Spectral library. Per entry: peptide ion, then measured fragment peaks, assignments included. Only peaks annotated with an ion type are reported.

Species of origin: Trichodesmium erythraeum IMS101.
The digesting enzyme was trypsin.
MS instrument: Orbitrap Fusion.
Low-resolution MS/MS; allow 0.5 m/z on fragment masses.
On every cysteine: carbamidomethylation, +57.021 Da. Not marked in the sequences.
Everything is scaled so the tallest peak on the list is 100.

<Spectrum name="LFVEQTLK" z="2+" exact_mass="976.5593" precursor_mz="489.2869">
<msms>
<Peak mz="147.1" intensity="28" label="y1"/>
<Peak mz="233.2" intensity="82" label="a2"/>
<Peak mz="260.1" intensity="17" label="y2"/>
<Peak mz="261.1" intensity="20" label="b2"/>
<Peak mz="344.2" intensity="13" label="y3-NH3"/>
<Peak mz="361.2" intensity="35" label="y3"/>
<Peak mz="600.3" intensity="14" label="b5-NH3 or y5-H2O"/>
<Peak mz="618.3" intensity="39" label="y5"/>
<Peak mz="717.4" intensity="100" label="y6"/>
<Peak mz="864.5" intensity="32" label="y7"/>
<Peak mz="865.4" intensity="23" label="y7 13C"/>
</msms>
</Spectrum>
Certainty: 99%

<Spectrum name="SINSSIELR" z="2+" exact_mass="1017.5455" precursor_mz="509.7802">
<msms>
<Peak mz="158.2" intensity="2" label="y1-NH3"/>
<Peak mz="173.2" intensity="93" label="a2"/>
<Peak mz="175.1" intensity="10" label="y1"/>
<Peak mz="201.1" intensity="13" label="b2"/>
<Peak mz="271.2" intensity="7" label="y2-NH3"/>
<Peak mz="288.2" intensity="19" label="y2"/>
<Peak mz="315.2" intensity="3" label="b3"/>
<Peak mz="384.2" intensity="2" label="b4-H2O"/>
<Peak mz="399.2" intensity="3" label="y3-H2O"/>
<Peak mz="417.2" intensity="11" label="y3"/>
<Peak mz="418.2" intensity="2" label="y3 13C"/>
<Peak mz="513.3" intensity="2" label="y4-NH3"/>
<Peak mz="530.3" intensity="12" label="y4"/>
<Peak mz="531.2" intensity="5" label="y4 13C"/>
<Peak mz="599.3" intensity="2" label="y5-H2O"/>
<Peak mz="617.3" intensity="18" label="y5"/>
<Peak mz="686.3" intensity="3" label="y6-H2O"/>
<Peak mz="704.4" intensity="29" label="y6"/>
<Peak mz="705.3" intensity="10" label="y6 13C"/>
<Peak mz="714.3" intensity="4" label="b7-NH3"/>
<Peak mz="715.3" intensity="2" label="b7-NH3 13C"/>
<Peak mz="800.4" intensity="8" label="y7-H2O"/>
<Peak mz="801.4" intensity="24" label="y7-NH3"/>
<Peak mz="818.4" intensity="100" label="y7"/>
<Peak mz="819.3" intensity="45" label="y7 13C"/>
</msms>
</Spectrum>
Certainty: 99%

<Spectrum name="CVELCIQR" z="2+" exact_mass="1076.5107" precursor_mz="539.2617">
<msms>
<Peak mz="133.1" intensity="10" label="a1"/>
<Peak mz="175.1" intensity="9" label="y1"/>
<Peak mz="232.1" intensity="79" label="a2"/>
<Peak mz="242.1" intensity="4" label="b2-H2O"/>
<Peak mz="260.1" intensity="15" label="b2"/>
<Peak mz="286.1" intensity="6" label="y2-NH3"/>
<Peak mz="303.2" intensity="6" label="y2"/>
<Peak mz="371.1" intensity="2" label="b3-H2O"/>
<Peak mz="389.1" intensity="9" label="b3"/>
<Peak mz="390.2" intensity="2" label="b3 13C"/>
<Peak mz="399.2" intensity="3" label="y3-NH3"/>
<Peak mz="416.2" intensity="10" label="y3"/>
<Peak mz="417.3" intensity="2" label="y3 13C"/>
<Peak mz="559.2" intensity="4" label="y4-NH3"/>
<Peak mz="576.3" intensity="31" label="y4"/>
<Peak mz="577.3" intensity="7" label="y4 13C"/>
<Peak mz="689.3" intensity="38" label="y5"/>
<Peak mz="690.3" intensity="12" label="y5 13C"/>
<Peak mz="800.4" intensity="14" label="y6-H2O"/>
<Peak mz="818.4" intensity="100" label="y6"/>
<Peak mz="819.4" intensity="39" label="y6 13C"/>
<Peak mz="917.4" intensity="10" label="y7"/>
<Peak mz="918.5" intensity="4" label="y7 13C"/>
</msms>
</Spectrum>
Certainty: 99%

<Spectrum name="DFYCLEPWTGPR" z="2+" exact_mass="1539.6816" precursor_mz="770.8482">
<msms>
<Peak mz="136.1" intensity="37" label="imm Y"/>
<Peak mz="159.0" intensity="7" label="imm W"/>
<Peak mz="175.1" intensity="12" label="y1"/>
<Peak mz="235.1" intensity="24" label="a2"/>
<Peak mz="246.1" intensity="9" label="b2-NH3"/>
<Peak mz="263.1" intensity="16" label="b2"/>
<Peak mz="329.2" intensity="6" label="y3"/>
<Peak mz="430.2" intensity="6" label="y4"/>
<Peak mz="696.3" intensity="7" label="y6-NH3"/>
<Peak mz="713.4" intensity="100" label="y6"/>
<Peak mz="714.3" intensity="41" label="y6 13C"/>
<Peak mz="824.4" intensity="7" label="y7-H2O"/>
<Peak mz="842.3" intensity="27" label="y7"/>
<Peak mz="955.4" intensity="32" label="y8"/>
<Peak mz="956.4" intensity="22" label="y8 13C"/>
<Peak mz="1098.5" intensity="6" label="y9-NH3"/>
<Peak mz="1115.5" intensity="25" label="y9"/>
<Peak mz="1278.6" intensity="6" label="y10"/>
</msms>
</Spectrum>
Certainty: 99%